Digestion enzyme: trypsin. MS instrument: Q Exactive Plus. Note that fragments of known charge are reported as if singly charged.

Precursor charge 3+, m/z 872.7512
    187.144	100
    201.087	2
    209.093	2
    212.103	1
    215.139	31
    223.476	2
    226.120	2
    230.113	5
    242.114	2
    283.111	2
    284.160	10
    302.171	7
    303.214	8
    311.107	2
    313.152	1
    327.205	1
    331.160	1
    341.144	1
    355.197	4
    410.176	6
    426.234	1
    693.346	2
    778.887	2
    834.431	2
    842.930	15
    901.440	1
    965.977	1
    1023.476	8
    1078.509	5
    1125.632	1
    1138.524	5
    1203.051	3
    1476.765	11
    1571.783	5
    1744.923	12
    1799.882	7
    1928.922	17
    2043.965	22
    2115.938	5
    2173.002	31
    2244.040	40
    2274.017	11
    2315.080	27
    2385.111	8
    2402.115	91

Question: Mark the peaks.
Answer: y2 +RK (303.214) | y8 (1125.632) | y10 2+ +ME (693.346) | y11 +W (1571.783) | y12 2+ +I (842.930) | y13 +D (1799.882) | y14 +E (1928.922) | y15 +D (2043.965) | y16 +E (2173.002) | y17 +A (2244.040) | y18 +A (2315.080) | y19 +S (2402.115) | b2 +TL (215.139) | b3 +S (302.171) | y12-NH3 2+ (834.431) | y19-NH3 (2385.111) | b3-H2O (284.160) | b4-H2O (355.197) | b5-H2O (426.234) | a2 (187.144) | int(AE) (201.087) | int(SAA-H2O) (212.103) | int(SAA) (230.113)

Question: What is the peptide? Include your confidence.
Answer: TLSAAEDEDIWMELQYFRDRK
Confidence: 99%

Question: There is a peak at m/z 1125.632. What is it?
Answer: The peak at m/z 1125.632 is assigned to y8, which represents the last 8 residues (LQYFRDRK), charge 1+.

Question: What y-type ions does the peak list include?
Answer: y2, y8, y10, y11, y12, y13, y14, y15, y16, y17, y18 and y19.

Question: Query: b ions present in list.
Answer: b2 and b3.

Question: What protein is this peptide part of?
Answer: DUF1428 domain-containing protein (NVIE_014490, A0A060HK66), residues 75 to 95.